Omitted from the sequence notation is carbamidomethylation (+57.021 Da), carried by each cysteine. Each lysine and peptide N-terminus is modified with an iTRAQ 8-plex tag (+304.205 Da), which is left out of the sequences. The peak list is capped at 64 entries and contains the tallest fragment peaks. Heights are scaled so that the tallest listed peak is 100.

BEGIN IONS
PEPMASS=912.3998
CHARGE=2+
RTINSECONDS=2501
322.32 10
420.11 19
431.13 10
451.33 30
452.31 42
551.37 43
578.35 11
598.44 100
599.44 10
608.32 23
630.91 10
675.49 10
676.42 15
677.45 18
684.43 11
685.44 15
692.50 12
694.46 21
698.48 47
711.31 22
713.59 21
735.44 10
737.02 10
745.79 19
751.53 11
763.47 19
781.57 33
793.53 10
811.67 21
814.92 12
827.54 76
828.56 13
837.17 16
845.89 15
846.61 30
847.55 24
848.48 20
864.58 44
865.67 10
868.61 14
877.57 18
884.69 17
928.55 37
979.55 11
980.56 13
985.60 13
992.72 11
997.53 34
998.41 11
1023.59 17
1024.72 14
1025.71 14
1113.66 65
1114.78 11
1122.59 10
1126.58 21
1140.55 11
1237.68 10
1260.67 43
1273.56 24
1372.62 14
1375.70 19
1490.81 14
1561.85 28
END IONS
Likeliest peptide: M(+15.99)VFETGQFDDAED
Confidence: secure, 99%
Other possibilities: -
Modified residues: oxidation on M1; Formula: C71[13C]7H114N17[15N]O30S; Matched intensity: 42%; Cleavages seen: 11 of 12; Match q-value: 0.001; Protein match: Coordinator of PRMT5 and differentiation stimulator (Coprs, A0ABK0L8L8); Residues: 246-258
Ions assigned: y6 = 711.31, y9 = 997.53, y10 = 1126.58, y11 = 1273.56, y12 = 1372.62, b1 = 452.31, b2 = 551.37, b3 = 698.48, b4 = 827.54, b5 = 928.55, b6 = 985.60, b7 = 1113.66, b8 = 1260.67, b9 = 1375.70, b10 = 1490.81, b11 = 1561.85, b4 isotope = 828.56, y9 isotope = 998.41, b7 isotope = 1114.78

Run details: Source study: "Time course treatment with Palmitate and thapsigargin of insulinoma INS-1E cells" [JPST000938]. This sample is of Rattus rattus origin. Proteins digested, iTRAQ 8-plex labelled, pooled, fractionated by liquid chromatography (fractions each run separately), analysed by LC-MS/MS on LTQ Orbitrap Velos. Experimental condition: material: INS-1E insulinoma cells; strain: INS-1E. Proteolysis was carried out with trypsin. MS2 spectra: CID, acquired on LTQ Orbitrap Velos. Low-resolution MS/MS; allow 0.5 m/z on fragment masses.